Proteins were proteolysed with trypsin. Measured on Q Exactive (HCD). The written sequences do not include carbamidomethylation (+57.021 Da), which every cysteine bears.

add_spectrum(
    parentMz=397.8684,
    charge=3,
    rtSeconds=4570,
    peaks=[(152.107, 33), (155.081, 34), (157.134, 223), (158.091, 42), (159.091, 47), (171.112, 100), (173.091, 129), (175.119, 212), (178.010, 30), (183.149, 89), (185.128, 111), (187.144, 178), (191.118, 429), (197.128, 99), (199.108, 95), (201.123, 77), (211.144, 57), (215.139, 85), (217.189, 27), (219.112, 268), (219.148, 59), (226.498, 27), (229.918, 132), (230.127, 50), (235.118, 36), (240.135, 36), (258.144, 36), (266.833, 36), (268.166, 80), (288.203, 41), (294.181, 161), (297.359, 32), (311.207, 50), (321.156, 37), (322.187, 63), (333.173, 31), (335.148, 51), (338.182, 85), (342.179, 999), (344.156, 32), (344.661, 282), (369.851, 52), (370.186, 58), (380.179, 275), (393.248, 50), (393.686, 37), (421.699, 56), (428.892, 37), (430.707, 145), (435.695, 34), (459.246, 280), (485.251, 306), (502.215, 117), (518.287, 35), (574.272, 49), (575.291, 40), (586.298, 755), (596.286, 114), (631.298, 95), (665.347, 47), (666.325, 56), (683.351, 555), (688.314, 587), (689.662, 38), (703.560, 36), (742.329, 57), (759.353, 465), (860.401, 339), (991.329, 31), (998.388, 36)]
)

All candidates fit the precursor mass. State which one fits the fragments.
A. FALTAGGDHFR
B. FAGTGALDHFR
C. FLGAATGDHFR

Choose A, FALTAGGDHFR. Matching b and y ions: 13 for A, 6 for B and 6 for C.

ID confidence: high
Interpreted peaks:
158.091 y1-NH3
175.119 y1
191.118 a2
219.112 b2
230.127 y3 2+
322.187 y2
344.661 y6 2+
380.179 y7 2+
421.699 y8-H2O 2+
430.707 y8 2+
459.246 y3
574.272 y4
631.298 y5
688.314 y6
742.329 y7-NH3
759.353 y7
860.401 y8